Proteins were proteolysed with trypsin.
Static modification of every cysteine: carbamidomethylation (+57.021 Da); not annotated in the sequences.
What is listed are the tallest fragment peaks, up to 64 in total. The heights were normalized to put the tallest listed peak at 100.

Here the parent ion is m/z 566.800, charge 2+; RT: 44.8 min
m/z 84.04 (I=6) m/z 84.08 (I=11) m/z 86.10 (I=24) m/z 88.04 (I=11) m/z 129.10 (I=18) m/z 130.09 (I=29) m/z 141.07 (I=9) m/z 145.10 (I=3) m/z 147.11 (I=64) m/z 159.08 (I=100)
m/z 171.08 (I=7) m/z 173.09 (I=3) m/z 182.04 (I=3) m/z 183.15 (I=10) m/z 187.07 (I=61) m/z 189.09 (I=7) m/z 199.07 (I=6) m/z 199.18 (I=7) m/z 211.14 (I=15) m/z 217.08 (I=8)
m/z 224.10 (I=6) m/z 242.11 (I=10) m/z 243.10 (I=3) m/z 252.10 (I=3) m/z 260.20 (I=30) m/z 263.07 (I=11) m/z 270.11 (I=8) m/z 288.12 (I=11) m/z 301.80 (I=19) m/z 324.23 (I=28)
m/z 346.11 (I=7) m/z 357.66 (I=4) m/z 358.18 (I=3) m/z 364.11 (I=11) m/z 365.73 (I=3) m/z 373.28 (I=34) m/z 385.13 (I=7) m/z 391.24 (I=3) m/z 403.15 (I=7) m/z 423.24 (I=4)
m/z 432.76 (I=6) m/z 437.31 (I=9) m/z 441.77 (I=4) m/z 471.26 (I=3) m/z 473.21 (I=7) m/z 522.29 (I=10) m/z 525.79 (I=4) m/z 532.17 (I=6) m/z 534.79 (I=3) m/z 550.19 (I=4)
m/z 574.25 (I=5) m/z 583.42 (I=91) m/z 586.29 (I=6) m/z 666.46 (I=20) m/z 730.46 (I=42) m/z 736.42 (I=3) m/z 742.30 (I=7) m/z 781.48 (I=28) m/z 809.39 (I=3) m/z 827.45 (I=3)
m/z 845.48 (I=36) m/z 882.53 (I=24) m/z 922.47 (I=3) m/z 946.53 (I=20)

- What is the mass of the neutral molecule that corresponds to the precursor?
  Taking the proton mass 1.00728 off the m/z and then multiplying by 2 gives 1131.585 Da.

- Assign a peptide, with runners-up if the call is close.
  {"DATDM[Oxidation]PILIK": "99%"}

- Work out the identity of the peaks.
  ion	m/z
imm(K-NH3)	84.08
imm(L/I)	86.10
a1	88.04
y1-H2O	129.10
y1-NH3	130.09
int(AT-CO)	145.10
y1	147.11
a2	159.08
int(AT)	173.09
int(PI-CO)	183.15
b2	187.07
int(TD-CO)	189.09
int(TD-H2O)	199.07
int(PI)	211.14
int(TD)	217.08
y2	260.20
int(DM[Oxidation])	263.07
b3-H2O	270.11
b3	288.12
int(PIL)	324.23
int(M[Oxidation]PI)	358.18
y6 2+	365.73
y3	373.28
b4-H2O	385.13
y7-CH4SO 2+	391.24
b4	403.15
y7 2+	423.24
int(PILI)	437.31
int(M[Oxidation]PIL)	471.26
int(DM[Oxidation]PI)	473.21
b5-H2O	532.17
b5	550.19
y5	583.42
y6-CH4SO	666.46
y6	730.46
y7-CH4SO	781.48
y7	845.48
y8-CH4SO	882.53
y8	946.53

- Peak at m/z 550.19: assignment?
  The peak at m/z 550.19 is b5: the first 5 residues (DATDM), charge 1+.

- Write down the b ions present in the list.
  b2, b3, b4 and b5.

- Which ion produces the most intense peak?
  The ion a2 gives the peak at m/z 159.08; it corresponds to the first 2 residues (DA), charge 1+, minus CO.

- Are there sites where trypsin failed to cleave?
  None were missed.